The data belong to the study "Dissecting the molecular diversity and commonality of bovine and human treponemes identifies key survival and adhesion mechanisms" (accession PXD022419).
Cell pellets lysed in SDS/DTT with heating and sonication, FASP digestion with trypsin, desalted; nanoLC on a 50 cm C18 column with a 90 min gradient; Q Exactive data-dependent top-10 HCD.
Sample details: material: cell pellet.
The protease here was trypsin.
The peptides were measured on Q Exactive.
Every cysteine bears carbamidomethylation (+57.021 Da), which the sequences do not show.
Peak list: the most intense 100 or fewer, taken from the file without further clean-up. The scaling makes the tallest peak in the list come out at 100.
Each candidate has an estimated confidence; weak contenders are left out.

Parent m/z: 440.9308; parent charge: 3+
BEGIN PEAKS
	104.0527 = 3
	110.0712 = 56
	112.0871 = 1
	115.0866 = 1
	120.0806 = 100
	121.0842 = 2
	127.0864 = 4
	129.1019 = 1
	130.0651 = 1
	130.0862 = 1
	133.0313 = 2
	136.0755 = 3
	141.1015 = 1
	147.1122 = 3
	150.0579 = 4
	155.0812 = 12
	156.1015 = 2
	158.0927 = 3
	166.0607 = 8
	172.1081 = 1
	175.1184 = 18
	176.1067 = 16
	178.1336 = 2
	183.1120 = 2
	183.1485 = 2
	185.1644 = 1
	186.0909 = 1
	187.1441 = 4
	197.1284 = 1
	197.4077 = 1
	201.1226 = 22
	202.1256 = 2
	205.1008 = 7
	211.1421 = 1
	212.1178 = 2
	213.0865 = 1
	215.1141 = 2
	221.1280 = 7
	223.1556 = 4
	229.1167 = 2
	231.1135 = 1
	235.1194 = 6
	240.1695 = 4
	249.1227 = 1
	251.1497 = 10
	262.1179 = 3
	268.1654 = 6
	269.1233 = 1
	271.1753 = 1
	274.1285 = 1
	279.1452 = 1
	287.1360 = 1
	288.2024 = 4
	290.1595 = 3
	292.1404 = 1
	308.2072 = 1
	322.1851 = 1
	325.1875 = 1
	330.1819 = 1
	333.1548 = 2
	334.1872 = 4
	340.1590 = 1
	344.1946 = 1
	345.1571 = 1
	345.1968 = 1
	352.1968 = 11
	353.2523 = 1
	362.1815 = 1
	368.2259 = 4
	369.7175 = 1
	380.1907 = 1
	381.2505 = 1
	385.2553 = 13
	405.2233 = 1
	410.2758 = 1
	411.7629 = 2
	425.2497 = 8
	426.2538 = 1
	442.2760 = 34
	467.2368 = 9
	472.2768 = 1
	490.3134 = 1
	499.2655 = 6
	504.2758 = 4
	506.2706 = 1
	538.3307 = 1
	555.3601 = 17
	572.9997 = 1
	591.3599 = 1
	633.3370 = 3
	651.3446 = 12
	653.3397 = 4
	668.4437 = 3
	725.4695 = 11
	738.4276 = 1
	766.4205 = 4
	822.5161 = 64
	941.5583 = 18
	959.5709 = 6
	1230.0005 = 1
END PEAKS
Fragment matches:
175.1184	y1 +R
288.2024	y2 +L
385.2553	y3 +P
555.3601	y5 +LG
668.4437	y6 +I
725.4695	y7 +G
822.5161	y8 +P
411.7629	y8(2+)
959.5709	y9 +H
249.1227	b2 +FT
499.2655	b4 +IH
653.3397	b6 +PG
766.4205	b7 +I
158.0927	y1-NH3
271.1753	y2-NH3
368.2259	y3-NH3
425.2497	y4-NH3
538.3307	y5-NH3
231.1135	b2-H2O
344.1946	b3-H2O
221.1280	a2
738.4276	a7
127.0864	PG-CO internal
155.0812	PG internal
183.1485	PL-CO internal
211.1421	PL internal
223.1556	IH-CO internal
235.1194	HP internal
251.1497	IH internal
268.1654	PGI internal
292.1404	HPG internal
334.1872	TIH-H2O internal
352.1968	TIH internal
381.2505	PGIL internal
405.2233	IHPG internal
110.0712	Imm-H
112.0871	Imm-R-NH3
120.0806	Imm-F
121.0842	Imm-F+i
345.1968	b3-H2O+i
426.2538	y4-NH3+i
Rank 1: FTIHPGILGPLR (confident)
Formula: C63H101N17O14
Precursor error: -0.6 ppm
Matched intensity: 66%
Cleavages seen: 9 of 11
Neutral mass: 1319.771 Da
Residues the ladder does not order: F1-T2, L8-G9